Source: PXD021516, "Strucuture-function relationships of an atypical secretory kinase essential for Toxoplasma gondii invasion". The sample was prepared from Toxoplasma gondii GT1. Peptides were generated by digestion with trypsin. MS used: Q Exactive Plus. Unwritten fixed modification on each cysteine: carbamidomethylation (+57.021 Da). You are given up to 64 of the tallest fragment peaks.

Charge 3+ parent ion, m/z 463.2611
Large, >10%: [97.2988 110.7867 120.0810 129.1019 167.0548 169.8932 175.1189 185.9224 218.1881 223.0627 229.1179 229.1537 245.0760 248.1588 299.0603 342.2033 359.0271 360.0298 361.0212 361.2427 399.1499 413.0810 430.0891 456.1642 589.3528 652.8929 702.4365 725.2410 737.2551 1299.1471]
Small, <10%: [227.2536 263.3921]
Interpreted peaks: 248.1588 [y2]; 361.2427 [y3]; 589.3528 [y5]; 702.4365 [y6]; 229.1179 [b3^2]; 129.1019 [y1-18]; 229.1537 [y4-17^2]; 342.2033 [internal-LDI]
Putative peptide: RNWQTLDILTK (99%)
Formula: C62H102N18O18 | Precursor mass error: -0.3 ppm | Intensity explained: 34% | Bonds covered: 5 of 10 | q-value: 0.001 | From protein: Dynactin subunit 4 (TGGT1_316240, S7UM62)